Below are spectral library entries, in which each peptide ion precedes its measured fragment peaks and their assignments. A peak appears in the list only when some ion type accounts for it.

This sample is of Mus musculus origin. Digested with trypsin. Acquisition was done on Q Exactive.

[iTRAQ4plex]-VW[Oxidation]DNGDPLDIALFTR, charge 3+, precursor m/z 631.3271
120.0810	999	immonium F
145.1090	393	tag ion
175.1190	875	y1
229.1190	285	int. LD
244.1780	179	b1
326.1700	558	int. DPL
423.2350	360	y3
446.2510	165	b2
536.3190	549	y4
561.2800	309	b3
607.3560	669	y5
720.4410	428	y6
830.3520	208	b6-NH3
835.4690	725	y7
847.3720	982	b6
1172.5360	179	b9
Probability correct: 90%